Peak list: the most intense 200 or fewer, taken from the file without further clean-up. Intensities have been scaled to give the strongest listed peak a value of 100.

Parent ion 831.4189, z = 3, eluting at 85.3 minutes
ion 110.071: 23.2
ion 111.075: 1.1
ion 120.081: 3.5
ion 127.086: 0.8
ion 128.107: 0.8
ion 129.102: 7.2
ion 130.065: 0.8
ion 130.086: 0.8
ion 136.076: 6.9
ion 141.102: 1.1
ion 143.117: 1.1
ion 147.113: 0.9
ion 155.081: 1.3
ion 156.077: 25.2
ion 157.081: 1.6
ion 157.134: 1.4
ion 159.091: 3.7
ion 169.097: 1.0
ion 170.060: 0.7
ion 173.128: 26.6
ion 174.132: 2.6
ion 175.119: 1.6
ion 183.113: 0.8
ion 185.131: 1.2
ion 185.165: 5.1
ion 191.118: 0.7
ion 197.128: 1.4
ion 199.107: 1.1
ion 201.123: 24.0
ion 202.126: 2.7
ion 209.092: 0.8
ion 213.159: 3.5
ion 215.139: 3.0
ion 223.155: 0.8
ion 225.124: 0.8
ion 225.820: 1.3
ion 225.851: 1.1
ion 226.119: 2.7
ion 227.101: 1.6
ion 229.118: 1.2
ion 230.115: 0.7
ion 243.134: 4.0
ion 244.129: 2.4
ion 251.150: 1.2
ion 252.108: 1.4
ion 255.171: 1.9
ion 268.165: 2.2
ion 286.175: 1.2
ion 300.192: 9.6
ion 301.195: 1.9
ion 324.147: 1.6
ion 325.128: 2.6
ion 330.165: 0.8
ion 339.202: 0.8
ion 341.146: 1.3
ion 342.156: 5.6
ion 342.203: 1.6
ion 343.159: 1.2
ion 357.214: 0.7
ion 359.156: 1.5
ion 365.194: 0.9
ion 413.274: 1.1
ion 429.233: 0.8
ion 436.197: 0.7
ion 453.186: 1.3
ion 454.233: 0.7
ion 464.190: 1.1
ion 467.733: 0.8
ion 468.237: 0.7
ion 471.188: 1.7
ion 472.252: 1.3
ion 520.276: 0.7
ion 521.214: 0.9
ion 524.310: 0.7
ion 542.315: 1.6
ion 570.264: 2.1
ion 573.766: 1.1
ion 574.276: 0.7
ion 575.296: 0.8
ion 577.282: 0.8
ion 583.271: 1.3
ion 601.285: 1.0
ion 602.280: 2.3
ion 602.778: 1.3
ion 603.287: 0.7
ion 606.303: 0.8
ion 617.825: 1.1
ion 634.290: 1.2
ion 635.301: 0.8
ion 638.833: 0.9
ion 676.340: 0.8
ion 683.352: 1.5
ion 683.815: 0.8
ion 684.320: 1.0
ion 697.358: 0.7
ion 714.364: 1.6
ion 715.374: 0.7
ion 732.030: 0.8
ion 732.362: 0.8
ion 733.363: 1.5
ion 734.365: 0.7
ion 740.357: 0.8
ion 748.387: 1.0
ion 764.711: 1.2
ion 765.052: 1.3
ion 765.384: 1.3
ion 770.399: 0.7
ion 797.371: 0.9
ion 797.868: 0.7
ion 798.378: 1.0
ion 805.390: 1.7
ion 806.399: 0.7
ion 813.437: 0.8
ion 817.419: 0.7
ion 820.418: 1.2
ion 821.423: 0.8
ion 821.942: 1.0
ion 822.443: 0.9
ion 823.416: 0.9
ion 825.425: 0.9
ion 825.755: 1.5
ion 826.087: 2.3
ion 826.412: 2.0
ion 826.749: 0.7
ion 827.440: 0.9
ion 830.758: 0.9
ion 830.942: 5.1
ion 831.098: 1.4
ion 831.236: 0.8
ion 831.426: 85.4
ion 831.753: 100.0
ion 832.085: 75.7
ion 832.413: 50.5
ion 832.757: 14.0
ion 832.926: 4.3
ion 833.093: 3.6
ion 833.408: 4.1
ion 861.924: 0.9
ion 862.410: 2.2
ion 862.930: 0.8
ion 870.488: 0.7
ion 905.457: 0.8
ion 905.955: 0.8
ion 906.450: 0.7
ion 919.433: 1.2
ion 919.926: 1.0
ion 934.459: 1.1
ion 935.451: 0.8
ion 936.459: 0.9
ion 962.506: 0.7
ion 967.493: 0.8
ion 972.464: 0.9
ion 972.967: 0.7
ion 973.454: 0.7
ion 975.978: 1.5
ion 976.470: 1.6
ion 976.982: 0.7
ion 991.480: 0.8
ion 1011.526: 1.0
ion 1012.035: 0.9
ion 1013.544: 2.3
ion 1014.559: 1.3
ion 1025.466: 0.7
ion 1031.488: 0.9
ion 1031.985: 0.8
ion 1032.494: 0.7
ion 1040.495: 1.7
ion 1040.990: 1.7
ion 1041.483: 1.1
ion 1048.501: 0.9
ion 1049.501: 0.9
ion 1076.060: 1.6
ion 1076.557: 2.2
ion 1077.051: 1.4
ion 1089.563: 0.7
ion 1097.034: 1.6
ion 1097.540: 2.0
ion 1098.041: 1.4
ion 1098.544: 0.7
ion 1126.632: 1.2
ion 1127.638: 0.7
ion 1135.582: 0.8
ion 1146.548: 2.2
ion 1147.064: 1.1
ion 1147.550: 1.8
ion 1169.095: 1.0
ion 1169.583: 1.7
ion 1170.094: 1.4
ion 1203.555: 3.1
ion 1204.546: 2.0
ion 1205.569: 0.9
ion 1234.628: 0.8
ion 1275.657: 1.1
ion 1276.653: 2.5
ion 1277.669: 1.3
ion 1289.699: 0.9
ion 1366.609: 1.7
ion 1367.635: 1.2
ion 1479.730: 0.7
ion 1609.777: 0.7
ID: SLVIELDKDLYGPDNHLVEWH
How sure: 0.99
Next best: n/a
Modified residues: none; Elemental formula: C114H170N28O35; Explained intensity: 79%; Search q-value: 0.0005; Termini: one end was not made by the enzyme; Order not fixed by the main ion series: S1-L2, K8-D9, P13-D14
Peaks accounted for:
parent+++ iso1	831.75
parent+++	831.43
parent+++ iso2	832.09
parent+++ iso3	832.41
a2	173.13
y1	156.08
b2	201.12
imm. H	110.07
b3	300.19
imm. Y	136.08
y2	342.16
internal LV-CO	185.17
internal IE	243.13
imm. W	159.09
internal LV	213.16
y10	1203.56
internal IE-CO	215.14
b2 iso1	202.13
a2 iso1	174.13
internal DK	244.13
y10++	602.28
parent-NH3+++ iso1	826.09
b9	1013.54
y9	1146.55
b19++ iso1	1076.56
y4	570.26
y18++ iso1	1097.54
b3 iso1	301.20
y9 iso1	1147.55
y17++ iso1	1040.99
y17++	1040.50
y11	1366.61
y3-H2O++	227.10
internal VIE	342.20
y2-H2O	324.15
b19++	1076.06
y1 iso1	157.08
y18++	1097.03
b5	542.32
y5	683.35
internal DKD	359.16
parent-NH3+++	825.76
y16++	975.98
b19++ iso2	1077.05
internal NH	252.11
y18++ iso2	1098.04
y3-H2O	453.19
internal GP	155.08
y19+++ iso1	765.05
y10++ iso1	602.78
y19+++ iso2	765.38
b10	1126.63
y19+++	764.71
internal HL	251.15
y2 iso1	343.16
y6	820.42
y15++	919.43
internal LD	229.12
y9++	573.77
y7	934.46
internal PDNH	464.19
b4	413.27
imm. H iso1	111.08
y17++ iso2	1041.48
b20++	1169.10
y11++ iso1	684.32
b18++	1011.53
b11	1289.70
parent-H2O+++	825.43
y14++	861.92
b18++ iso1	1012.04
internal NHL	365.19
y8-H2O	1031.49
b16++ iso1	905.96
y12++	740.36
y11++	683.82
b16++	905.46
y7++	467.73
internal IE-H2O	225.12
internal HL-CO	223.16
b2-H2O	183.11
y6 iso1	821.42
internal PDNHLV	676.34
internal GP-CO	127.09
internal LDK	357.21
b10 iso1	1127.64
b16++ iso2	906.45
y7++ iso1	468.24
internal KDLY	520.28
y12	1479.73
b5-H2O	524.31
y18++ iso3	1098.54
y8-H2O iso1	1032.49

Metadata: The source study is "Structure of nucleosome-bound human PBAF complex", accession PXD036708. The biological material was derived from Homo sapiens. Sample details: strain: Expi293F; material: purified recombinant PBAF complex bound to acetylated nucleosome; treatment: DSS cross-linking with ADP-BeF3. The proteins had been digested by trypsin. Which instrument and fragmentation? Q Exactive and HCD.